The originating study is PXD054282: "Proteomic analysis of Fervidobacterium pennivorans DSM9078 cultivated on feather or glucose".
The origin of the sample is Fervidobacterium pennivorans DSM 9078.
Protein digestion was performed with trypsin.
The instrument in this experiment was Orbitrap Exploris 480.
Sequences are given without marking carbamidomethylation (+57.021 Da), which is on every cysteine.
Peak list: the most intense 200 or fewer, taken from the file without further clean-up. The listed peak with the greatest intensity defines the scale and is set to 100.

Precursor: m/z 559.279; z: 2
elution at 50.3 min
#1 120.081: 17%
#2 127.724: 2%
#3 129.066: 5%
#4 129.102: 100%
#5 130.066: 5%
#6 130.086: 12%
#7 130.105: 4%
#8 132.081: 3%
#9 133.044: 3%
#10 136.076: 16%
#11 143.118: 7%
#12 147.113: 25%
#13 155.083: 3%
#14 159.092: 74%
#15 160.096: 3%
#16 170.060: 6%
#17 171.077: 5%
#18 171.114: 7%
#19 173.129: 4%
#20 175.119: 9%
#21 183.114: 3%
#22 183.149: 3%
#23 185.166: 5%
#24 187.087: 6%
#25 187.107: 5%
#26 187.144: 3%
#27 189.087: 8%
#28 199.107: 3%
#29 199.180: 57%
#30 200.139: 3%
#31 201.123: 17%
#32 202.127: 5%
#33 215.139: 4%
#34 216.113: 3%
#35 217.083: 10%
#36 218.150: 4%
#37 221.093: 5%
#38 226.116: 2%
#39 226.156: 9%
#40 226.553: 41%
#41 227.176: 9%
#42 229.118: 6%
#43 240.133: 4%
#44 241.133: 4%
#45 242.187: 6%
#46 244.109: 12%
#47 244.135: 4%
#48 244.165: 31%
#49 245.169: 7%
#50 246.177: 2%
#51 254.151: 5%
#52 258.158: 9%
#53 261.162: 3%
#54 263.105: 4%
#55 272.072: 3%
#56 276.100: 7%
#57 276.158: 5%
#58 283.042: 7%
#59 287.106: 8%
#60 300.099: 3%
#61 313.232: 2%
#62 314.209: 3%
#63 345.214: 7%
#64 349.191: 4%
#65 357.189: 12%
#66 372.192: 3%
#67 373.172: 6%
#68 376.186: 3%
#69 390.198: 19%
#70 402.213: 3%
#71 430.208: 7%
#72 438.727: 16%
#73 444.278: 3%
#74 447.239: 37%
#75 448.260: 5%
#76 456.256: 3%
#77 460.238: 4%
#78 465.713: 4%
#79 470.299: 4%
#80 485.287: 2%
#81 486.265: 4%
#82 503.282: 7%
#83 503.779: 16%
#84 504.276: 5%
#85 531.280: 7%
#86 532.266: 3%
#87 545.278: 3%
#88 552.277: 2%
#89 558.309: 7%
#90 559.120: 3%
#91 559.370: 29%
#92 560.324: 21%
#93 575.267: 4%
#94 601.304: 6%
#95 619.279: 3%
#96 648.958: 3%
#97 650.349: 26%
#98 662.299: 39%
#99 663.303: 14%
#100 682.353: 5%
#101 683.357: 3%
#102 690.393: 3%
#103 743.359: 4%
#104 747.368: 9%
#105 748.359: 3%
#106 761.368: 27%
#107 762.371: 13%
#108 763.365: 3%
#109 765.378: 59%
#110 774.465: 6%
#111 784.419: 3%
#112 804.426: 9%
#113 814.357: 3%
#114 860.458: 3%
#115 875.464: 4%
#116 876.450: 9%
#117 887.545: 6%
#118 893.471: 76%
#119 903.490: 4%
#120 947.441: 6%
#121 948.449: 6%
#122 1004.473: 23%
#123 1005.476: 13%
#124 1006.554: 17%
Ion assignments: {"147.113": "y1 +K", "244.165": "y2 +P", "345.214": "y3 +T", "460.238": "y4 +D", "575.267": "y5 +D", "662.299": "y6 +S", "761.368": "y7 +V", "947.441": "y8 +W", "1004.473": "y9 +G", "171.114": "b2 +LG", "357.189": "b3 +W", "456.256": "b4 +V", "129.102": "y1-H2O", "130.086": "y1-NH3", "226.156": "y2-H2O", "743.359": "y7-H2O", "465.713": "y8-NH3(2+)", "143.118": "a2", "430.208": "GWVS internal", "159.092": "immonium W", "130.105": "y1-H2O 13C", "160.096": "immonium W 13C", "245.169": "y2 13C", "663.303": "y6 13C", "762.371": "y7 13C", "948.449": "y8 13C", "1005.476": "y9 13C"}
Suggested sequence: LGWVSDDTPK
Reliability: 99%
Mods: none; Molecular formula: C50H76N12O17; Theoretical neutral mass: 1116.5451 Da; Explained intensity: 35%; Source protein: Beta-glucosidase/6-phospho-beta-glucosidase/beta-galactosidase (Ferpe_1843, H9UEF1); Species: Fervidobacterium pennivorans; Order taken from the database: none